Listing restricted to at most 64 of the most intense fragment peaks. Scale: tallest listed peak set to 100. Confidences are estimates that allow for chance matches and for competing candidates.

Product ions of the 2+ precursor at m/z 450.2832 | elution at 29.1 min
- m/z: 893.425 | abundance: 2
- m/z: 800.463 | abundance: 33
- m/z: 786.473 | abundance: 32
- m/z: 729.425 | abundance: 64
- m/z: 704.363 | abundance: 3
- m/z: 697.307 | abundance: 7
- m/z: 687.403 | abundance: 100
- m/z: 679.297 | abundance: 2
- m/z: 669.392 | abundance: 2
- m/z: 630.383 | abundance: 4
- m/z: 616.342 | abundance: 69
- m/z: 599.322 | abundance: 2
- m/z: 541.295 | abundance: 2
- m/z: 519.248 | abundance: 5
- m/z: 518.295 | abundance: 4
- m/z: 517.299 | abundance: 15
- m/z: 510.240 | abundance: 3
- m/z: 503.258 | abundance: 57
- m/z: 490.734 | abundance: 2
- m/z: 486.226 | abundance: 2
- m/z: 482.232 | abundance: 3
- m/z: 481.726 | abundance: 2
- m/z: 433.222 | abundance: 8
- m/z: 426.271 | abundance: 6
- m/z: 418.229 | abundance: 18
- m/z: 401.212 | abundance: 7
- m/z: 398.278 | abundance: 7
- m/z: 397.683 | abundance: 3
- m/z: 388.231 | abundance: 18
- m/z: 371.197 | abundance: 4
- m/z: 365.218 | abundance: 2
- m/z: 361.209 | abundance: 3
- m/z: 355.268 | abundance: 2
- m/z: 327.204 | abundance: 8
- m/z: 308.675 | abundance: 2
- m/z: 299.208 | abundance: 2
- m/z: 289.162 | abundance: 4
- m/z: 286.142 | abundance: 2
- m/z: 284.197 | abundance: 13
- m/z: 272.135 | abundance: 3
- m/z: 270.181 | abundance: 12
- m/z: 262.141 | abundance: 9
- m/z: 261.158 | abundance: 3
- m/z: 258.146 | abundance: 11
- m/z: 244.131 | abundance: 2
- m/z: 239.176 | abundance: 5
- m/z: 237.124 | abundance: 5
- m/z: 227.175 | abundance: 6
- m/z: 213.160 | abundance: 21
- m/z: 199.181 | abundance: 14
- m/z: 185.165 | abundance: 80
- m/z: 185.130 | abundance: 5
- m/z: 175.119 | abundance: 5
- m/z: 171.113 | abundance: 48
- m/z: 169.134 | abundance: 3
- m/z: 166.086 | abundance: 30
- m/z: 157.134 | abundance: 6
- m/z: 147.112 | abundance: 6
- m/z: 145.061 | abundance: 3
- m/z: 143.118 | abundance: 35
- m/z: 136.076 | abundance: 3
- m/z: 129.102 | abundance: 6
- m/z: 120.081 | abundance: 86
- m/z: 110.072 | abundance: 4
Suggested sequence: IVGLVGVDK [almost certain, 99%]
Modifications: none | Molecular formula: C41H74N10O12 | Monoisotopic mass: 898.5488 Da | Precursor error: +3.4 ppm | Intensity explained: 34% | Cleavages seen: 8 of 8 | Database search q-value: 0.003 | Precursor neutral mass: 898.552 Da | Cleavage: one end was not made by the enzyme | Residues the ladder does not order: none
Fragment ions: [(129.10, "y1-18"), (147.11, "y1"), (185.17, "a2"), (213.16, "b2"), (244.13, "y2-18"), (262.14, "y2"), (270.18, "b3"), (327.20, "int. GLVG"), (361.21, "y3"), (418.23, "y4"), (517.30, "y5"), (630.38, "y6"), (669.39, "y7-18"), (687.40, "y7"), (786.47, "y8")]

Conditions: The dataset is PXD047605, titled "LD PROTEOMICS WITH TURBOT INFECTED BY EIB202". This sample is of Scophthalmus maximus origin. Digest: trypsin. Instrument = Q Exactive HF; fragmentation = HCD.